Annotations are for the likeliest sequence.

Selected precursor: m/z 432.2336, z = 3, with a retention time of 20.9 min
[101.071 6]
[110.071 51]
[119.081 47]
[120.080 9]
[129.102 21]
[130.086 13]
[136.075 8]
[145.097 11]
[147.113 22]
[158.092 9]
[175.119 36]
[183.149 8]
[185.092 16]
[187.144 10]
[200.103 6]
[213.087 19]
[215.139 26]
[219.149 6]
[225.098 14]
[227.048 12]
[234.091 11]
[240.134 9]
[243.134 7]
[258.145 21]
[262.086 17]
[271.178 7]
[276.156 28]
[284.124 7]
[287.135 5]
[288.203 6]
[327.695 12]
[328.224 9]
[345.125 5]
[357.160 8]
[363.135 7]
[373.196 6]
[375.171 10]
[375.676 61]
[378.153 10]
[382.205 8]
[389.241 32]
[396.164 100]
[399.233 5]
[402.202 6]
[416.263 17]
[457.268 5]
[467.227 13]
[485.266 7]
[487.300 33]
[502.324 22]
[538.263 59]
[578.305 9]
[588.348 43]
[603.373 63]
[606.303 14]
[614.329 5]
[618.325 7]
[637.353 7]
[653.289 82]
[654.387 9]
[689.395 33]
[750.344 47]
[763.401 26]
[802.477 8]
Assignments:
- 175.12: y1
- 288.20: y2
- 416.26: y3
- 487.30: y4
- 588.35: y5
- 689.40: y6
- 802.48: y7
- 225.10: b2
- 396.16: b4
- 606.30: b6
- 158.09: y1-NH3
- 271.18: y2-NH3
- 399.23: y3-NH3
- 378.15: b4-H2O
- 578.31: a6
- 402.20: int TTAQ
- 101.07: immonium Q
- 110.07: immonium H
What it could be:
#1 HSNGPLTTAQIR: very strong, 99%
Molecular formula: C54H91N19O18; Mass error: +0.0 ppm; Explained intensity: 32%; Backbone bonds with an ion: 9 of 11; Source protein: Succinate dehydrogenase [ubiquinone] flavoprotein subunit, mitochondrial (TGME49_215590, A0A125YI83); Protein's organism: Toxoplasma gondii
Probably co-isolated: LPDAYER (2+, m/z 432.22): y3 467.23, y4 538.26, y5 653.29, y6 750.34

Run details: Species sampled: Toxoplasma gondii ME49. Sample conditions: strain: ME49; extract: in-gel tryptic digest. The protease used was trypsin. Acquired on Orbitrap Eclipse.